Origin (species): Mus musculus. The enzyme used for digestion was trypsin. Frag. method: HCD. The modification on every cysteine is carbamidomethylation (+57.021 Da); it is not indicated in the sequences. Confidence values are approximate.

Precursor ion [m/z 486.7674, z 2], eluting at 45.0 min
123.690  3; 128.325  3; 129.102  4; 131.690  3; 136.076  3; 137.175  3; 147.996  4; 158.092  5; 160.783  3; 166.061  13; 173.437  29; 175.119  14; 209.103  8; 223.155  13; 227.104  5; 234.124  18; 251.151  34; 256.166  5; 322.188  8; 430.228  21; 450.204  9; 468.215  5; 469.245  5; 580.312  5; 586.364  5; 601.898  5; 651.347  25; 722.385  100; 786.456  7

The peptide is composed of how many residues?
It has 8 residues.

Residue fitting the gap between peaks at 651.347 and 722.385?
The interval measures 71.038 and matches alanine (A), residue mass 71.037.

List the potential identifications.
1) LHAALYER [0.99]

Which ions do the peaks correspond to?
722.385 -> y6 | 251.151 -> b2 | 651.347 -> y5 | 430.228 -> y7²⁺ | 175.119 -> y1 | 223.155 -> a2 | 450.204 -> y3-NH3 | 209.103 -> internal HA | 322.188 -> b3 | 580.312 -> y4 | 158.092 -> y1-NH3 | 256.166 -> internal AAL | 136.076 -> imm. Y